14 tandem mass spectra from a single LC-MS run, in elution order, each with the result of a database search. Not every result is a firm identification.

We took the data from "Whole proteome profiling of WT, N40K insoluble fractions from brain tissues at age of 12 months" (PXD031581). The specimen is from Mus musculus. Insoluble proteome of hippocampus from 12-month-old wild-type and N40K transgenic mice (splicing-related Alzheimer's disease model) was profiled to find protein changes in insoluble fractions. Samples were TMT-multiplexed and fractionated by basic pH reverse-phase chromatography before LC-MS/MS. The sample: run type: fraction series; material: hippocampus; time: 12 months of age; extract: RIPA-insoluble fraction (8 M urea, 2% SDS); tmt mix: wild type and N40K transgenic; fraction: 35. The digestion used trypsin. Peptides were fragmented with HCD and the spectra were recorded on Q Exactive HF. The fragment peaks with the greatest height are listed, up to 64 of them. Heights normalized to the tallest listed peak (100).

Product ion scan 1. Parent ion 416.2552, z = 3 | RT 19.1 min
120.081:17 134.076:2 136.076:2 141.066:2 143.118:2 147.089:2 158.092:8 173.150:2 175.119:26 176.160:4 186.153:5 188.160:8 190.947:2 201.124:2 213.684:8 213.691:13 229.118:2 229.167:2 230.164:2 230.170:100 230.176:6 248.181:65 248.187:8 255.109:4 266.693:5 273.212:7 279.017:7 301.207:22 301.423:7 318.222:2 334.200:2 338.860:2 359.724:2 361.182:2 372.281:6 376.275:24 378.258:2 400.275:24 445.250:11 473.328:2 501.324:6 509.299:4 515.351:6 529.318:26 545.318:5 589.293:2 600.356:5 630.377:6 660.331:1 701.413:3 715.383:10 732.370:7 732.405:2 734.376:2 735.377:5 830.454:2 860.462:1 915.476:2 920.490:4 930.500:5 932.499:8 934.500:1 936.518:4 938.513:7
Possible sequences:
1. [TMT6plex]-AVEADRK[TMT6plex] (confidence 0.99)
Precursor mass error: -0.7 ppm
Intensity explained: 47%
Cleavages seen: 6 of 6
From protein: Sorbin and SH3 domain containing 1 (Sorbs1, A0A5F8MPJ2)
Taxon: Mus musculus
Identified fragments:
376.275: y1+
266.693: y2++
359.724: y4++
301.207: b1+
400.275: b2+
529.318: b3+
600.356: b4+
715.383: b5+
515.351: y2-NH3+
630.377: y3-NH3+
701.413: y4-NH3+
830.454: y5-NH3+
273.212: a1+
372.281: a2+
501.324: a3+
230.170: whole tag

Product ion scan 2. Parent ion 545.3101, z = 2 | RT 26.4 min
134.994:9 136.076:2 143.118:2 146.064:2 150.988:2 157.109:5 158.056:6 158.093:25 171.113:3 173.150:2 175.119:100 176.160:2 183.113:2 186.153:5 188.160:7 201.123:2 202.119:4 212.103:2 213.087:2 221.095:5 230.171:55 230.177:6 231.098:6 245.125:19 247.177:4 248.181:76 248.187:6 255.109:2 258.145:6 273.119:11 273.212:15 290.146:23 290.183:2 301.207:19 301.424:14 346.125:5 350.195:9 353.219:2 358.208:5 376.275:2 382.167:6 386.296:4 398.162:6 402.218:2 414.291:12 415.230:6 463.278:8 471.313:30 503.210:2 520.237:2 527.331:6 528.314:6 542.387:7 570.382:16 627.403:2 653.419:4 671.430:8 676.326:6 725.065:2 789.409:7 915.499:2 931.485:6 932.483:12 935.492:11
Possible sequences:
1. [TMT6plex]-ALGVTEDR (confidence 0.99)
Precursor mass error: +2.5 ppm
Intensity explained: 59%
Cleavages seen: 7 of 7
From protein: Mitochondrial proton/calcium exchanger protein (Letm1, Q9Z2I0)
Taxon: Mus musculus
Identified fragments:
175.119: y1+
290.146: y2+
520.237: y4+
676.326: y6+
789.409: y7+
301.207: b1+
414.291: b2+
471.313: b3+
570.382: b4+
671.430: b5+
915.499: b7+
157.109: y1-H2O+
158.093: y1-NH3+
273.119: y2-NH3+
503.210: y4-NH3+
653.419: b5-H2O+
273.212: a1+
386.296: a2+
542.387: a4+
143.118: int(LG-CO)
171.113: int(LG)
183.113: int(VT-H2O)
201.123: int(VT)
213.087: int(TE-H2O)
231.098: int(TE)
258.145: int(GVT)
346.125: int(TED)
230.171: whole tag

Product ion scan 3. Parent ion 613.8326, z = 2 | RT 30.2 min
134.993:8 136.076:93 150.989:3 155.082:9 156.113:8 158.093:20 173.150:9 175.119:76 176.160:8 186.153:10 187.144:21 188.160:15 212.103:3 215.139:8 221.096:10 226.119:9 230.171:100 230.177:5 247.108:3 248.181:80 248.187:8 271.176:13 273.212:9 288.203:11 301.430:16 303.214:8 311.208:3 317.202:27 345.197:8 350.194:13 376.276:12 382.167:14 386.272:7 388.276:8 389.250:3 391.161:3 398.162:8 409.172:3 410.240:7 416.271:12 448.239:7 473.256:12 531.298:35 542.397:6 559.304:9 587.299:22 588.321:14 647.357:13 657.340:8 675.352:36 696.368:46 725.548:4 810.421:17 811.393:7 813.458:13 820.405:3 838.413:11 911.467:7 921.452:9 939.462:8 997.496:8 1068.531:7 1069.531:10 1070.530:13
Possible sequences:
1. [TMT6plex]-SVDGSYTIR (confidence 0.99)
Precursor mass error: +0.1 ppm
Intensity explained: 60%
Cleavages seen: 8 of 8
From protein: Vascular cell adhesion protein 1 (Vcam1, P29533)
Taxon: Mus musculus
Identified fragments:
175.119: y1+
288.203: y2+
389.250: y3+
696.368: y6+
811.393: y7+
317.202: b1+
416.271: b2+
531.298: b3+
588.321: b4+
675.352: b5+
838.413: b6+
939.462: b7+
158.093: y1-NH3+
271.176: y2-NH3+
657.340: b5-H2O+
820.405: b6-H2O+
921.452: b7-H2O+
388.276: a2+
647.357: a5+
810.421: a6+
911.467: a7+
187.144: int(TI-CO)
215.139: int(TI)
409.172: int(GSYT)
136.076: Imm-Y
230.171: whole tag

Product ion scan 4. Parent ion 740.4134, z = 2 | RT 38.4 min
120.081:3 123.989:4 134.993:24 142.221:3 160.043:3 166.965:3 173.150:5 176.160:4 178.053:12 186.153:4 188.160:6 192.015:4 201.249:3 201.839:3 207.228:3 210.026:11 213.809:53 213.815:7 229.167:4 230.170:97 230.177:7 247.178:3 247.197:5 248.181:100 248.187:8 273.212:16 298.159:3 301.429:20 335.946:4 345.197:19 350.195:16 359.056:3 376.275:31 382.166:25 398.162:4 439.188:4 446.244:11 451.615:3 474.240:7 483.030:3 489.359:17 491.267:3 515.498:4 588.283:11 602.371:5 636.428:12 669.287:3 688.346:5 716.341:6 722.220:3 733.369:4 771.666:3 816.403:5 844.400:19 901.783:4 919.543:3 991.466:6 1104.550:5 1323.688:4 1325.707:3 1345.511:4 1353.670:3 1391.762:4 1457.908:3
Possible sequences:
1. [TMT6plex]-DENQQFLK[TMT6plex] (confidence 0.99)
Precursor mass error: -0.8 ppm
Intensity explained: 37%
Cleavages seen: 7 of 7
Identified fragments:
376.275: y1+
489.359: y2+
636.428: y3+
345.197: b1+
474.240: b2+
588.283: b3+
716.341: b4+
844.400: b5+
991.466: b6+
1104.550: b7+
446.244: a2+
688.346: a4+
816.403: a5+
120.081: Imm-F
230.170: whole tag

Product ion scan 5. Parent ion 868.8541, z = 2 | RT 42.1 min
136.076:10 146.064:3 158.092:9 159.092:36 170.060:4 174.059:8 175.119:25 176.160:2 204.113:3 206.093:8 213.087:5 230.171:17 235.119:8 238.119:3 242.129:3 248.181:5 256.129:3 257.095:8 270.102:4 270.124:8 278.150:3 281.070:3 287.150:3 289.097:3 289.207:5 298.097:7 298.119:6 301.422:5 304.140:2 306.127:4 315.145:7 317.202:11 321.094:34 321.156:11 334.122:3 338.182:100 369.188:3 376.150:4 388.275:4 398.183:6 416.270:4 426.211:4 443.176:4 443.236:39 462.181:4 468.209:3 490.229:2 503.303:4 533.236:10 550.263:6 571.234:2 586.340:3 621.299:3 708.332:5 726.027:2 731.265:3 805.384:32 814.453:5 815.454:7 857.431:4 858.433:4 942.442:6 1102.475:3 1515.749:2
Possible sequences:
1. [Acetyl]-MM[Oxidation]WQC[Carbamidomethyl]HPSAPDYR (confidence 0.85)
2. [Acetyl]-M[Oxidation]MWQC[Carbamidomethyl]HPSAPDYR (confidence 0.10)
Localization is not certain.
Precursor mass error: +1.8 ppm
Intensity explained: 68%
Cleavages seen: 10 of 12
Identified fragments (first sequence):
175.119: y1+
338.182: y2+
550.263: y4+
621.299: y5+
708.332: y6+
805.384: y7+
942.442: y8+
1102.475: y9+
174.059: b1+
321.094: b2+
158.092: y1-NH3+
321.156: y2-NH3+
533.236: y4-NH3+
257.095: b2-CH4SO+
443.176: b3-CH4SO+
571.234: b4-CH4SO+
731.265: b5-CH4SO+
146.064: a1+
213.087: int(PD)
235.119: int(HP)
238.119: int(PSA-H2O)
256.129: int(PSA)
270.102: int(C[Carbamidomethyl]H-CO)
287.150: int(WQ-CO)
289.097: int(QC[Carbamidomethyl])
298.097: int(C[Carbamidomethyl]H)
306.127: int(M[Oxidation]W-CO)
315.145: int(WQ)
334.122: int(M[Oxidation]W)
376.150: int(PDY)
462.181: int(M[Oxidation]WQ)
468.209: int(PSAPD)
136.076: Imm-Y
159.092: Imm-W

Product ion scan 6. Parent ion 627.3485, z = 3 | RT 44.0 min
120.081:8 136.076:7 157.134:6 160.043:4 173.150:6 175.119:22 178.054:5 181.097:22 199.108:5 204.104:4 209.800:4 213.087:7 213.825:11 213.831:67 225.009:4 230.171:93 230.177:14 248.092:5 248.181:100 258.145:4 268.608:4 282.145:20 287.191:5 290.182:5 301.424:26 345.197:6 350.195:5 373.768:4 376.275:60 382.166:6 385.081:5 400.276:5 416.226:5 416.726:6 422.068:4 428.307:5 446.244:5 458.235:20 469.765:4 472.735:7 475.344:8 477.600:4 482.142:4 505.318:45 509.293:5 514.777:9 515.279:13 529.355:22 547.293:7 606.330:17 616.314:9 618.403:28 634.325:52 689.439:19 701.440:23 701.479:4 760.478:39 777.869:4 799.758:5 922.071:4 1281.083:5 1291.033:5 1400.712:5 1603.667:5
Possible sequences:
1. [TMT6plex]-DTTSPM[Oxidation]ELAALEK[TMT6plex] (confidence 0.90)
Precursor mass error: +11.8 ppm
Intensity explained: 40%
Cleavages seen: 9 of 12
From protein: Phosphofurin acidic cluster sorting protein 1 (Pacs1, Q8K212)
Taxon: Mus musculus
Identified fragments:
376.275: y1+
505.318: y2+
618.403: y3+
689.439: y4+
760.478: y5+
345.197: b1+
446.244: b2+
547.293: b3+
634.325: b4+
616.314: b4-H2O+
606.330: a4+
230.171: whole tag

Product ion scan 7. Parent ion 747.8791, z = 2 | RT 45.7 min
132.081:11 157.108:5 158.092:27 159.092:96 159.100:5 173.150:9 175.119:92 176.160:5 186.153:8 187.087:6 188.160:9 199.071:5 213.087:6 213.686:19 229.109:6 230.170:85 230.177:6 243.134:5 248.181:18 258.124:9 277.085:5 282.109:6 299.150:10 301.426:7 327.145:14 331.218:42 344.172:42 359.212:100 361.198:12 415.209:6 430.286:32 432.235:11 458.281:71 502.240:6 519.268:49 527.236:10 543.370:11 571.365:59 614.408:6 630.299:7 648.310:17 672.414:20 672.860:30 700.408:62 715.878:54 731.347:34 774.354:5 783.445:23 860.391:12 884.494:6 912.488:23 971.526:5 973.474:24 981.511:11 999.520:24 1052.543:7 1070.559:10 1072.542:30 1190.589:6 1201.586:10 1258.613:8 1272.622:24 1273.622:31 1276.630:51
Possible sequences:
1. [TMT6plex]-EVLEM[Oxidation]ESAWR (confidence 0.99)
Precursor mass error: +3.3 ppm
Intensity explained: 75%
Cleavages seen: 9 of 9
From protein: Plectin (Plec, Q9QXS1)
Taxon: Mus musculus
Identified fragments:
175.119: y1+
361.198: y2+
432.235: y3+
519.268: y4+
648.310: y5+
359.212: b1+
458.281: b2+
571.365: b3+
700.408: b4+
157.108: y1-H2O+
158.092: y1-NH3+
344.172: y2-NH3+
415.209: y3-NH3+
502.240: y4-NH3+
630.299: y5-H2O+
731.347: y6-CH4SO+
860.391: y7-CH4SO+
973.474: y8-CH4SO+
1072.542: y9-CH4SO+
783.445: b5-CH4SO+
912.488: b6-CH4SO+
999.520: b7-CH4SO+
1070.559: b8-CH4SO+
331.218: a1+
430.286: a2+
543.370: a3+
672.414: a4+
715.878: parent-CH4SO++
243.134: int(LE)
258.124: int(AW)
277.085: int(EM[Oxidation])
159.092: Imm-W
230.170: whole tag

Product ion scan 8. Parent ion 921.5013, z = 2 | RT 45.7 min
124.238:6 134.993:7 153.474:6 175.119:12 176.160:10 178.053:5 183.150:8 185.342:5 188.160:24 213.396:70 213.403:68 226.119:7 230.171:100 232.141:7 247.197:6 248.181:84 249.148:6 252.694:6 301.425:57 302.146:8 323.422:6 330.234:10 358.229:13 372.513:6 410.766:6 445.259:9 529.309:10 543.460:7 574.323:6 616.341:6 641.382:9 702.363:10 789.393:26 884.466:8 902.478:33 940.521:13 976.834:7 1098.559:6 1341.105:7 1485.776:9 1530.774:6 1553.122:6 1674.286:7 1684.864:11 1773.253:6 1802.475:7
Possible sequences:
1. [TMT6plex]-QSQESLPGAVSPLSGR (confidence 0.99)
Precursor mass error: +1.9 ppm
Intensity explained: 36%
Cleavages seen: 9 of 15
From protein: Ankyrin repeat domain 34A (Ankrd34a, B2RW11)
Taxon: Mus musculus
Identified fragments:
175.119: y1+
232.141: y2+
529.309: y5+
616.341: y6+
940.521: y10+
358.229: b1+
445.259: b2+
702.363: b4+
789.393: b5+
902.478: b6+
302.146: y3-NH3+
884.466: b6-H2O+
330.234: a1+
226.119: int(PGA)
230.171: whole tag

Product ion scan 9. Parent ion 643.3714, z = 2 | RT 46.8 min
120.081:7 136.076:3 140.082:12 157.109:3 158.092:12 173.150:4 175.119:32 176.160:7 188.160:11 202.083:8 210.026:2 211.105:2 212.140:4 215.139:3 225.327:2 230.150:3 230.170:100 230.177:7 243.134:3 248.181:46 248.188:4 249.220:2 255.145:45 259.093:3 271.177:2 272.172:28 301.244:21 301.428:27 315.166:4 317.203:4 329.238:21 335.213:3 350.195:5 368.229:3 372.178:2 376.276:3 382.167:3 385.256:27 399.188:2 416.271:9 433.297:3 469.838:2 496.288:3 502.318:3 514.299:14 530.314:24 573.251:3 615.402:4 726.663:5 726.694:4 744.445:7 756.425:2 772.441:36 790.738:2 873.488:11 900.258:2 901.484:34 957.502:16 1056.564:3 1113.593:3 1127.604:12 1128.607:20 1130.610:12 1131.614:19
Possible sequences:
1. [TMT6plex]-VSNLEELPR (confidence 0.99)
Precursor mass error: +3.3 ppm
Intensity explained: 65%
Cleavages seen: 7 of 8
From protein: Ferroptosis suppressor protein 1 (Aifm2, Q8BUE4)
Taxon: Mus musculus
Identified fragments:
175.119: y1+
272.172: y2+
385.256: y3+
514.299: y4+
756.425: y6+
957.502: y8+
329.238: b1+
416.271: b2+
530.314: b3+
772.441: b5+
901.484: b6+
157.109: y1-H2O+
158.092: y1-NH3+
255.145: y2-NH3+
368.229: y3-NH3+
496.288: y4-H2O+
301.244: a1+
502.318: a3+
744.445: a5+
873.488: a6+
202.083: int(SN)
215.139: int(LE-CO)
243.134: int(LE)
259.093: int(EE)
315.166: int(SNL)
372.178: int(LEE)
230.170: whole tag

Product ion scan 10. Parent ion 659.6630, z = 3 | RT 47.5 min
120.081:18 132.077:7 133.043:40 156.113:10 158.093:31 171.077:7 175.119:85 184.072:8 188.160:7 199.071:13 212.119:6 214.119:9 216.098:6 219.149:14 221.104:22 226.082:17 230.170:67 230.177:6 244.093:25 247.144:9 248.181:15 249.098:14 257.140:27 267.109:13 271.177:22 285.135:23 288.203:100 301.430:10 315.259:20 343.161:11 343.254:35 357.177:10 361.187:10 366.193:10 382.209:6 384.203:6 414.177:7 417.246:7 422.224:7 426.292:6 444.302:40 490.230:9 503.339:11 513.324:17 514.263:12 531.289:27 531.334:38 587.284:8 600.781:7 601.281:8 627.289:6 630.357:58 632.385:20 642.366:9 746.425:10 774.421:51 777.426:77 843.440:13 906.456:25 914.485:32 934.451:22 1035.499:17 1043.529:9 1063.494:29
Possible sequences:
1. [TMT6plex]-LTSENC[Carbamidomethyl]EHFVNELR (confidence 0.99)
Precursor mass error: +2.4 ppm
Intensity explained: 86%
Cleavages seen: 12 of 13
From protein: Phospholipase A and acyltransferase 3 (Plaat3, Q8R3U1)
Taxon: Mus musculus
Identified fragments:
175.119: y1+
288.203: y2+
417.246: y3+
531.289: y4+
630.357: y5+
777.426: y6+
914.485: y7+
1043.529: y8+
343.254: b1+
444.302: b2+
531.334: b3+
774.421: b5+
934.451: b6+
1063.494: b7+
600.781: b8++
158.093: y1-NH3+
271.177: y2-NH3+
514.263: y4-NH3+
257.140: y4-H2O++
426.292: b2-H2O+
513.324: b3-H2O+
642.366: b4-H2O+
315.259: a1+
503.339: a3+
746.425: a5+
906.456: a6+
1035.499: a7+
214.119: int(VN)
216.098: int(EN-CO)
219.149: int(FV-CO)
226.082: int(EN-H2O)
244.093: int(EN)
247.144: int(FV)
249.098: int(EH-H2O)
267.109: int(EH)
285.135: int(HF)
343.161: int(VNE)
357.177: int(NEL)
361.187: int(FVN)
384.203: int(HFV)
414.177: int(EHF)
490.230: int(FVNE)
120.081: Imm-F
133.043: Imm-C(cam)
230.170: whole tag
601.281: b8++ M+1

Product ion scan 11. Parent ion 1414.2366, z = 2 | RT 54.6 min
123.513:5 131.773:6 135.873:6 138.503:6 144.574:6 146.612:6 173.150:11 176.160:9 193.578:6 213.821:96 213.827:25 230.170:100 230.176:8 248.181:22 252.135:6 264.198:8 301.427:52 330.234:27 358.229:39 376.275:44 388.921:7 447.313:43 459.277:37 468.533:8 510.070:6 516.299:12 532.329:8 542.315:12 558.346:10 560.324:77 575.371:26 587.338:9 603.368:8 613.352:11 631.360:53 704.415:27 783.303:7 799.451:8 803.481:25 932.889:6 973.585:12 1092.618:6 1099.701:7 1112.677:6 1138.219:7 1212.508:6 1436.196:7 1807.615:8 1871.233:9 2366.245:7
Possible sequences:
1. [TMT6plex]-QTTAPATM[Oxidation]STAASGTTMGLVEQAK[TMT6plex] (confidence 0.60)
2. [TMT6plex]-QTTAPATMSTAASGTTM[Oxidation]GLVEQAK[TMT6plex] (confidence 0.30)
Localization is not certain.
From protein: Calcium/calmodulin-dependent protein kinase type II subunit beta (Camk2b, P28652)
Taxon: Mus musculus
Identified fragments (first sequence):
376.275: y1+
447.313: y2+
575.371: y3+
704.415: y4+
803.481: y5+
973.585: y7+
358.229: b1+
459.277: b2+
560.324: b3+
631.360: b4+
799.451: b6+
558.346: y3-NH3+
542.315: b3-H2O+
613.352: b4-H2O+
330.234: a1+
532.329: a3+
603.368: a4+
230.170: whole tag

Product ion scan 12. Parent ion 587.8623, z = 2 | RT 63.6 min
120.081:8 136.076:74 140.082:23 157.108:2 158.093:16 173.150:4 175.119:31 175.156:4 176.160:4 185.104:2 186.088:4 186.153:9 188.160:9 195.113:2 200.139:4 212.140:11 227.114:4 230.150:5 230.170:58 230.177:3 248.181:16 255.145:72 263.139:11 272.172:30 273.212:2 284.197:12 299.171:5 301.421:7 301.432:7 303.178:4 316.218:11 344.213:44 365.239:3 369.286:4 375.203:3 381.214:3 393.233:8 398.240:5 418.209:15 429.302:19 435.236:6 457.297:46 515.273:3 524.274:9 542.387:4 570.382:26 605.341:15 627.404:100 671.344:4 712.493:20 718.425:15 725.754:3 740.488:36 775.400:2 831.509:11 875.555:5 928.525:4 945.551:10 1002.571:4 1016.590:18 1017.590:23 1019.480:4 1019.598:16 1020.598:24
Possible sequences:
1. [TMT6plex]-NLLGLYPR (confidence 0.99)
Precursor mass error: +2.4 ppm
Intensity explained: 69%
Cleavages seen: 7 of 7
Identified fragments:
175.119: y1+
272.172: y2+
435.236: y3+
605.341: y5+
718.425: y6+
831.509: y7+
344.213: b1+
457.297: b2+
570.382: b3+
627.404: b4+
740.488: b5+
157.108: y1-H2O+
158.093: y1-NH3+
255.145: y2-NH3+
418.209: y3-NH3+
316.218: a1+
429.302: a2+
542.387: a3+
712.493: a5+
284.197: int(LLG)
136.076: Imm-Y
230.170: whole tag

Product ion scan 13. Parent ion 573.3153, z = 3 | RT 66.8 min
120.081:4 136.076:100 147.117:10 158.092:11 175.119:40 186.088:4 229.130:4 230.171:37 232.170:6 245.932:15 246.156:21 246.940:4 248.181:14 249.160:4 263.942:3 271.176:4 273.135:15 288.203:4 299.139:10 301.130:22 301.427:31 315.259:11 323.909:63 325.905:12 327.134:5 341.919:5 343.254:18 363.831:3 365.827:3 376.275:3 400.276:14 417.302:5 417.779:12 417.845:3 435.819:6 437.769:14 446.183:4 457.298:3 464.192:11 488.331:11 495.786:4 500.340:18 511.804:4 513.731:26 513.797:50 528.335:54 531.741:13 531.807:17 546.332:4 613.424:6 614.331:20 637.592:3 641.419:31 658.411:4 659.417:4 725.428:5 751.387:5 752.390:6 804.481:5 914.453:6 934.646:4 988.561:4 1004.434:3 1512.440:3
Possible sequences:
1. [TMT6plex]-IGQLYYHYYLR (confidence 0.99)
Precursor mass error: +2.9 ppm
Intensity explained: 46%
Cleavages seen: 9 of 10
From protein: Protein SCAI (Scai, Q8C8N2)
Taxon: Mus musculus
Identified fragments:
175.119: y1+
288.203: y2+
614.331: y4+
751.387: y5+
914.453: y6+
343.254: b1+
400.276: b2+
528.335: b3+
641.419: b4+
804.481: b5+
158.092: y1-NH3+
271.176: y2-NH3+
315.259: a1+
500.340: a3+
613.424: a4+
464.192: int(YYH)
136.076: Imm-Y
230.171: whole tag

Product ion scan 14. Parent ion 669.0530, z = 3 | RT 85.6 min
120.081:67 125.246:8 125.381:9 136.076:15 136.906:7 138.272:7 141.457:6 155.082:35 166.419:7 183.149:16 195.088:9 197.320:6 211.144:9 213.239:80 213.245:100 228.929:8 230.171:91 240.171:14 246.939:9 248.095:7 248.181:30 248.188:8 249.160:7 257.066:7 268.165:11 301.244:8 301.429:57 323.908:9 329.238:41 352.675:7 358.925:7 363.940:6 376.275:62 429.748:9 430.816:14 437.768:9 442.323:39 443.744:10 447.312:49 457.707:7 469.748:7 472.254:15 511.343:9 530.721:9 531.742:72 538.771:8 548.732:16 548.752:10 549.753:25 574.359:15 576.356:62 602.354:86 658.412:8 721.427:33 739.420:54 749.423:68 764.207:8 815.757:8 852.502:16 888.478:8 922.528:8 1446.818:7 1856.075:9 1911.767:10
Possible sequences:
1. [TMT6plex]-VLC[Carbamidomethyl]FHGPLLYEAK[TMT6plex] (confidence 0.99)
Precursor mass error: +5.0 ppm
Intensity explained: 55%
Cleavages seen: 11 of 12
From protein: Mortality factor 4-like protein 1 (Morf4l1, P60762)
Taxon: Mus musculus
Identified fragments:
376.275: y1+
447.312: y2+
576.356: y3+
739.420: y4+
852.502: y5+
329.238: b1+
442.323: b2+
602.354: b3+
749.423: b4+
443.744: b5++
472.254: b6++
301.244: a1+
574.359: a3+
721.427: a4+
155.082: int(GP)
183.149: int(PL-CO)
195.088: int(HG)
211.144: int(PL)
268.165: int(GPL)
120.081: Imm-F
136.076: Imm-Y
230.171: whole tag